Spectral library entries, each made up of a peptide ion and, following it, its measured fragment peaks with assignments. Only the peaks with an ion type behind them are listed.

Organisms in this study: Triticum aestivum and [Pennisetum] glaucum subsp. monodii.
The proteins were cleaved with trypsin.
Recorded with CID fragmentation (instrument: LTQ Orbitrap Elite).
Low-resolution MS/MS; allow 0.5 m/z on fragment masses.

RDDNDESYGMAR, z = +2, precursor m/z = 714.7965
370.05 11 b3-NH3
387.08 25 b3
434.26 13 y4
501.30 18 b4
597.29 21 y5
599.24 46 b5-NH3
600.39 17 b5-NH3 M+1
616.20 66 b5
636.96 11 y11²⁺
684.46 100 y6
685.65 16 y6 M+1
813.41 72 y7
832.31 12 b7
1042.37 34 y9
1043.49 17 y9 M+1
1052.30 15 b9
1157.54 21 y10
1158.61 19 y10 M+1
1183.55 16 b10
1272.58 11 y11
Confidence in the match: near certain

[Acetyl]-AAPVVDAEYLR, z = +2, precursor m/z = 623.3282
381.13 5 b4
451.25 4 y3
452.19 1 y3 M+1
480.27 4 b5
481.26 2 b5 M+1
531.51 100 y9²⁺
567.01 21 y10²⁺
580.37 3 y4
581.26 1 y4 M+1
595.34 1 b6
651.38 4 y5
652.46 2 y5 M+1
766.37 11 y6
795.53 2 b8
796.57 1 b8 M+1
865.47 6 y7
866.50 3 y7 M+1
958.44 2 b9
1061.61 3 y9
1062.56 3 y9 M+1
1071.53 2 b10
1072.47 1 b10 M+1
Confidence in the match: near certain

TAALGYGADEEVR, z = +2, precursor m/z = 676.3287
329.34 11 a4
357.10 12 b4
396.23 19 b5-H2O
414.33 12 b5
532.23 22 y4
559.26 47 b6-H2O
560.17 19 b6-H2O M+1
577.53 27 b6
590.53 30 y11²⁺
616.31 15 b7-H2O
647.35 37 y5
648.39 11 y5 M+1
718.37 17 y6
775.38 100 y7
776.51 55 y7 M+1
802.49 62 b9-H2O
803.42 19 b9-H2O M+1
938.53 51 y8
939.61 21 y8 M+1
949.41 11 b10
995.56 99 y9
996.47 35 y9 M+1
1108.63 19 y10
Confidence in the match: near certain

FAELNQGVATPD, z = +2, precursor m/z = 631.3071
231.01 66 y2
332.09 21 y3
348.13 9 b3
403.17 10 y4
461.36 14 b4
559.36 17 y6
575.35 12 b5
687.36 14 y7
703.32 29 b6
801.47 12 y8
842.37 11 b8-NH3
859.47 36 b8
930.51 30 b9
1013.55 12 b10-H2O
1014.60 16 b10-NH3
1031.54 100 b10
1032.59 12 b10 M+1
Confidence in the match: near certain

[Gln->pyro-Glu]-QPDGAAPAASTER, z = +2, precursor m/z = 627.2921
381.07 14 b4
405.31 9 y3
424.11 12 a5
434.27 5 b5-H2O
452.10 62 b5
492.29 11 y4
523.13 44 b6
524.17 13 b6 M+1
545.23 6 y5-H2O
563.26 43 y5
564.30 11 y5 M+1
674.32 7 b8-NH3
731.33 100 y7
732.31 26 y7 M+1
762.44 6 b9
802.45 35 y8
803.40 15 y8 M+1
Confidence in the match: near certain